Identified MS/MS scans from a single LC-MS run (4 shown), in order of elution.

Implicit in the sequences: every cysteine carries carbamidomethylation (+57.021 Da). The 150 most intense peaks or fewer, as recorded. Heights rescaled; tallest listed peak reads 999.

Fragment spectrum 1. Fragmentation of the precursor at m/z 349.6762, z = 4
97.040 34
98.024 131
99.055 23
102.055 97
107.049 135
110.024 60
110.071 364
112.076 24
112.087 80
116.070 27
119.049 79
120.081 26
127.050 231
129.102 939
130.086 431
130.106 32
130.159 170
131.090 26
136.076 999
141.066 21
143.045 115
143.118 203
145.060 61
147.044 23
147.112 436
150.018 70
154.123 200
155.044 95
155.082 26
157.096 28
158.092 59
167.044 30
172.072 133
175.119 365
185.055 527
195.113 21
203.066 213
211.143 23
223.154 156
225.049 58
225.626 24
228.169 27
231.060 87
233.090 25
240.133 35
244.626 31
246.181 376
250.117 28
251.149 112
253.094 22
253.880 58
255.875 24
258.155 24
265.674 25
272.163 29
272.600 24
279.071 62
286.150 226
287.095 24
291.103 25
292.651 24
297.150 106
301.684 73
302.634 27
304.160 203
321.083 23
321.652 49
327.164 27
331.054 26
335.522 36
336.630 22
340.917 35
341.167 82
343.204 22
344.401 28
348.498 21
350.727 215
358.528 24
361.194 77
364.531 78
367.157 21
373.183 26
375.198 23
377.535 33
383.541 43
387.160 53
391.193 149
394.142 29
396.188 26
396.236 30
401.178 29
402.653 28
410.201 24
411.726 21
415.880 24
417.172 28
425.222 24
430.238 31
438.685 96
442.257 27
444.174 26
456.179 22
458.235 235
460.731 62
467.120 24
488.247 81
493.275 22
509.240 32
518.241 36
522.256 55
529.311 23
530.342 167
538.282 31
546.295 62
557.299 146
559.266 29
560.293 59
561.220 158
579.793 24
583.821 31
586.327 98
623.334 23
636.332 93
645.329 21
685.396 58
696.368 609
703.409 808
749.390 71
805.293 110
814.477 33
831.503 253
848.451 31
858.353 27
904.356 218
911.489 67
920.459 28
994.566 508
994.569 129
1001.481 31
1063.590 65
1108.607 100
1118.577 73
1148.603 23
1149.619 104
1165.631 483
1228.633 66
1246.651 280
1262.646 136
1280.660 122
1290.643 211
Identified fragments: 147.112: y1 | 246.181: y2 | 301.684: y5^2+ | 703.409: y6 | 831.503: y7 | 994.569: y8 | 1108.607: y9 | 1165.631: y10 | 1280.660: y11 | 231.060: b2 | 129.102: y1-H2O | 130.086: y1-NH3 | 228.169: y2-H2O | 685.396: y6-H2O | 343.204: y6-H2O^2+ | 814.477: y7-NH3 | 546.295: y9-NH3^2+ | 1148.603: y10-NH3 | 1262.646: y11-H2O | 203.066: a2 | 458.235: int(TRAE) | 102.055: imm. E | 112.087: imm. R-NH3 | 136.076: imm. Y | 130.106: y1-H2O isotope | 131.090: y1-NH3 isotope
Top candidate: DDGNYKTRAEVK
Reliability: very strong
Molecular formula: C58H94N18O22; Protein match: Green fluorescent protein (GFP, P42212)

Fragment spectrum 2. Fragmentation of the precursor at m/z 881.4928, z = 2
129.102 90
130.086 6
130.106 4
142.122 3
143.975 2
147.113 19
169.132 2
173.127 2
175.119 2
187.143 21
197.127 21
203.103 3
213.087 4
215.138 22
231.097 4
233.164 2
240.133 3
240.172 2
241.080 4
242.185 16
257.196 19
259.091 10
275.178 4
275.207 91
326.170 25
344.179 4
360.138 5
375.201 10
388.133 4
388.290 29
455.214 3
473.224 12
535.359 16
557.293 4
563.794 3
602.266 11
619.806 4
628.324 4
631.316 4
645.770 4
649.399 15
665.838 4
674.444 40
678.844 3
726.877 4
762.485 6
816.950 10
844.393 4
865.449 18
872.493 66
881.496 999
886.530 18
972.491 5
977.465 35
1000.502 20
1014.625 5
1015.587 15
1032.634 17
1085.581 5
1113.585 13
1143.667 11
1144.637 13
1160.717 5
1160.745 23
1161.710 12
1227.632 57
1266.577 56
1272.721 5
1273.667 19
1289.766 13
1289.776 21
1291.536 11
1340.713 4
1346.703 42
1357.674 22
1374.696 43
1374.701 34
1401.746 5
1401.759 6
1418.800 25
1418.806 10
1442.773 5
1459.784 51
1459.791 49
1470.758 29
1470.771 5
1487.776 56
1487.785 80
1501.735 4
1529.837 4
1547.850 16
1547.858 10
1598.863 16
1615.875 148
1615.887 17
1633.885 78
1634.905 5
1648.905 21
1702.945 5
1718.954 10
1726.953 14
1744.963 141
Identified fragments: 147.113: y1 | 275.207: y2 | 388.290: y3 | 535.359: y4 | 649.399: y5 | 762.485: y6 | 1032.634: y8 | 1160.717: y9 | 1289.766: y10 | 1418.806: y11 | 1547.858: y12 | 1648.905: y13 | 215.138: b2 | 344.179: b3 | 473.224: b4 | 602.266: b5 | 844.393: b7 | 1000.502: b8 | 1113.585: b9 | 557.293: b9^2+ | 1227.632: b10 | 1374.701: b11 | 1487.785: b12 | 1615.875: b13 | 129.102: y1-H2O | 130.086: y1-NH3 | 257.196: y2-H2O | 1015.587: y8-NH3 | 1272.721: y10-NH3 | 1401.759: y11-NH3 | 1529.837: y12-H2O | 197.127: b2-H2O | 326.170: b3-H2O | 455.214: b4-H2O | 1357.674: b11-NH3 | 678.844: b11-H2O^2+ | 1470.758: b12-NH3 | 1598.863: b13-NH3 | 187.143: a2 | 1346.703: a11 | 1459.784: a12 | 872.493: precursor-H2O^2+ | 881.496: precursor^2+ | 203.103: int(TE-CO) | 213.087: int(TE-H2O) | 231.097: int(TE) | 241.080: int(EE-H2O) | 242.185: int(LK) | 259.091: int(EE) | 360.138: int(TEE) | 375.201: int(LNF) | 388.133: int(EEE) | 130.106: y1-H2O isotope
Top candidate: LTEEEKNRLNFLKK
Reliability: very strong
Molecular formula: C78H132N22O24; Protein match: Alpha-S2-casein (CSN1S2, P02663)

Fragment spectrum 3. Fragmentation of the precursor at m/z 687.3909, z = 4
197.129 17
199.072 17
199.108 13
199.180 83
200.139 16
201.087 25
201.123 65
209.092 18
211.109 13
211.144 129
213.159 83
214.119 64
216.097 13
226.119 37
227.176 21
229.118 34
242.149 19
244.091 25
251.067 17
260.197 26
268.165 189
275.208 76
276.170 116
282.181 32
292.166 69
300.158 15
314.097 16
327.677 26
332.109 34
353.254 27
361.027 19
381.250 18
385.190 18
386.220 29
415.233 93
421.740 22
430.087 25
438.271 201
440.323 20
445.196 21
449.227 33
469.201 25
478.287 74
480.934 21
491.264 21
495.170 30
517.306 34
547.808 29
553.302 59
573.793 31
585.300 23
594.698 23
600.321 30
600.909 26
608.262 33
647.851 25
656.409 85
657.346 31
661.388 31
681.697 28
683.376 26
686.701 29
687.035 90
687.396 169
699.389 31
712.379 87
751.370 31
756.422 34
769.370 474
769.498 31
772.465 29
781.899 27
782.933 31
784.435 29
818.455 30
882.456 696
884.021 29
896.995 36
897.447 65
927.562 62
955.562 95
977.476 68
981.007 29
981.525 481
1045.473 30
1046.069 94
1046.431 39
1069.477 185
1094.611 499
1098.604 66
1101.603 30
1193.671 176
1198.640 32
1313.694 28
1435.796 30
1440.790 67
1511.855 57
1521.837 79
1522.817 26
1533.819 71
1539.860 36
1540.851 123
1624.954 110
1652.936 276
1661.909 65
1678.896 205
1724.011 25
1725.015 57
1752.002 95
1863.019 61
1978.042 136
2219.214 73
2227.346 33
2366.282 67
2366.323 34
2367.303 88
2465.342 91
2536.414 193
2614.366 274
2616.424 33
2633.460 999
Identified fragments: 275.208: y2 | 438.271: y3 | 553.302: y4 | 327.677: y5^2+ | 769.370: y6 | 385.190: y6^2+ | 882.456: y7 | 981.525: y8 | 491.264: y8^2+ | 1094.611: y9 | 547.808: y9^2+ | 1193.671: y10 | 661.388: y11^2+ | 1435.796: y12 | 782.933: y13^2+ | 1678.896: y14 | 1863.019: y16 | 1978.042: y17 | 1046.069: y18^2+ | 2219.214: y19 | 2366.282: y20 | 2465.342: y21 | 2536.414: y22 | 2633.460: y23 | 211.144: b2 | 282.181: b3 | 381.250: b4 | 656.409: b6 | 769.498: b7 | 955.562: b9 | 478.287: b9^2+ | 1652.936: b15 | 751.370: y6-H2O | 981.007: y17-NH3^2+ | 1101.603: y19-NH3^2+ | 2616.424: y23-NH3 | 647.851: b12-NH3^2+ | 818.455: b15-NH3^2+ | 353.254: a4 | 927.562: a9 | 201.123: int(ID-CO) | 213.159: int(VL) | 216.097: int(NE-CO) | 229.118: int(ID) | 244.091: int(NE) | 268.165: int(PAV) | 276.170: int(FK) | 292.166: int(YK) | 300.158: int(IDA) | 314.097: int(DTD-H2O) | 332.109: int(DTD) | 415.233: int(PAVF) | 440.323: int(KVLV) | 445.196: int(LDTD) | 495.170: int(DTDY) | 2367.303: y20 isotope
Top candidate: IPAVFKIDALNENKVLVLDTDYKK
Reliability: very strong
Molecular formula: C127H208N30O37; Protein match: Beta-lactoglobulin (LGB, P02754)

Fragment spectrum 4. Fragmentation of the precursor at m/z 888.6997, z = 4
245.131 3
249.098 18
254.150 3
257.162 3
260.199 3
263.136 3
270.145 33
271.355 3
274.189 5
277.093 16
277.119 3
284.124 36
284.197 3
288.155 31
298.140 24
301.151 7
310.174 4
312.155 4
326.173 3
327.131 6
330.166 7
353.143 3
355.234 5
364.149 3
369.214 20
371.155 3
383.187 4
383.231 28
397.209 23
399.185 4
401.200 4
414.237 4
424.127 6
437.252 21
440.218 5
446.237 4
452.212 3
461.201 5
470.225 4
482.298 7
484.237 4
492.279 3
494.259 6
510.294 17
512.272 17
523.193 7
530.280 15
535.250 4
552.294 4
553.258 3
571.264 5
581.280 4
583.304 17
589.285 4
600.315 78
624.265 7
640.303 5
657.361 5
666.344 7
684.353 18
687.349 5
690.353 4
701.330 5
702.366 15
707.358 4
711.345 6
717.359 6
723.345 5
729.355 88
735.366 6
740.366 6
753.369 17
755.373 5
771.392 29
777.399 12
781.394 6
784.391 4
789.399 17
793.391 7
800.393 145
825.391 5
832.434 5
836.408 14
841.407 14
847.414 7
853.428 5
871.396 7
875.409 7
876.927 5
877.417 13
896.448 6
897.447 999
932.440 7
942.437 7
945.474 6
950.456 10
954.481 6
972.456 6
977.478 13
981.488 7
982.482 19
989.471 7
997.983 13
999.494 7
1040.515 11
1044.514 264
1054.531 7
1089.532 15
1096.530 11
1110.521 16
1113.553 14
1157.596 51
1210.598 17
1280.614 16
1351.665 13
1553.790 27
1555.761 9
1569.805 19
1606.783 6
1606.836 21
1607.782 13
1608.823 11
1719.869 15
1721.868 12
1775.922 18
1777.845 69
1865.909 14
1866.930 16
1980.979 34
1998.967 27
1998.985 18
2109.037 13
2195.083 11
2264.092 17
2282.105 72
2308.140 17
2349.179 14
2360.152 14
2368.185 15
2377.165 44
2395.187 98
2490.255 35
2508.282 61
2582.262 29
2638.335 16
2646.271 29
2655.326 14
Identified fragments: 274.189: y2 | 437.252: y3 | 600.315: y4 | 729.355: y5 | 800.393: y6 | 897.447: y7 | 1044.514: y8 | 1553.790: y13 | 777.399: y13^2+ | 288.155: b3 | 530.280: b5 | 702.366: b7 | 789.399: b8 | 1157.596: b12 | 950.456: b18^2+ | 1998.985: b19 | 2282.105: b22 | 2395.187: b23 | 2508.282: b24 | 2655.326: b25 | 257.162: y2-NH3 | 711.345: y5-H2O | 440.218: y7-H2O^2+ | 270.145: b3-H2O | 383.231: b4-H2O | 512.272: b5-H2O | 583.304: b6-H2O | 684.353: b7-H2O | 771.392: b8-H2O | 1980.979: b19-H2O | 2264.092: b22-H2O | 2377.165: b23-H2O | 2490.255: b24-H2O | 2638.335: b25-NH3 | 245.131: int(FP) | 284.124: int(PEG) | 284.197: int(GLL) | 298.140: int(PAE) | 312.155: int(SLE-H2O) | 326.173: int(VPE) | 330.166: int(SLE) | 364.149: int(AEY) | 369.214: int(PLSA) | 397.209: int(PEGL) | 401.200: int(SLEA) | 461.201: int(PAEY) | 510.294: int(PEGLL) | 624.265: int(PAEYY) | 657.361: int(PEGLLF)
Top candidate: SLSLEATSPLSAEKHSCTVPEGLLFPAEYYVR
Reliability: strong
Molecular formula: C159H247N39O51S; Protein match: Partner and localizer of BRCA2 (PALB2, Q86YC2)

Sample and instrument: Source organism: Homo sapiens. Peptides were generated by digestion with trypsin. Fragmentation: HCD; instrument: Q Exactive.